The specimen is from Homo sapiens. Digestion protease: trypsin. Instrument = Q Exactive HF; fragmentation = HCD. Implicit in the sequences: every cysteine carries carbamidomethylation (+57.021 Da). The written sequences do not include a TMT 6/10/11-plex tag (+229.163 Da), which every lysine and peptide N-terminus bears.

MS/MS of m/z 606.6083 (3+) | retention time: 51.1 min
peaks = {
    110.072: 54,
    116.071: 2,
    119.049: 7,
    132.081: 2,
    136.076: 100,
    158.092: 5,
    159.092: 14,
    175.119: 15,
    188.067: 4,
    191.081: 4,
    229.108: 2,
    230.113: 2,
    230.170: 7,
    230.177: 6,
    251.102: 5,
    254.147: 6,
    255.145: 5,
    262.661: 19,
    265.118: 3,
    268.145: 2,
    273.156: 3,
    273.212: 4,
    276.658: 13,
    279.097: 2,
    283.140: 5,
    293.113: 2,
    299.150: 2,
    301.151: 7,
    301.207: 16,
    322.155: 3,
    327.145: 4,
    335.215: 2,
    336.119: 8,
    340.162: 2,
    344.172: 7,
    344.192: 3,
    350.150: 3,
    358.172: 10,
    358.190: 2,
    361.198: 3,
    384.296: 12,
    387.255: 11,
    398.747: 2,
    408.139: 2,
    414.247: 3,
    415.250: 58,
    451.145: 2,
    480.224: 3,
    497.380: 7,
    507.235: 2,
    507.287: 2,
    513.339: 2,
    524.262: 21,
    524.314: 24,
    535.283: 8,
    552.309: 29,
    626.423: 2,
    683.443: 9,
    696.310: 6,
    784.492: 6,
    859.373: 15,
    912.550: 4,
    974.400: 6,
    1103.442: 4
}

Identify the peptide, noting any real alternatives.
ANHYEDYGDYWR [firm]

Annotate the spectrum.
110.072 immonium H | 136.076 immonium Y | 158.092 y_1-NH3 | 159.092 immonium W | 175.119 y_1 | 230.170 intact tag | 251.102 internal DY-CO | 265.118 internal YE-CO | 268.145 b_3-NH3^2+ | 273.212 a_1 | 276.658 b_3^2+ | 279.097 internal DY | 293.113 internal YE | 301.207 b_1 | 322.155 internal YW-CO | 336.119 internal DYG | 344.172 y_2-NH3 | 350.150 internal YW | 358.190 b_4^2+ | 361.198 y_2 | 387.255 a_2 | 408.139 internal YED | 415.250 b_2 | 451.145 internal DYGD | 480.224 b_6^2+ | 507.235 y_3-NH3 | 524.262 y_3 | 524.314 a_3 | 535.283 b_3-NH3 | 552.309 b_3 | 696.310 y_5 | 859.373 y_6 | 974.400 y_7 | 1103.442 y_8

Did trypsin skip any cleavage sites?
No missed cleavages.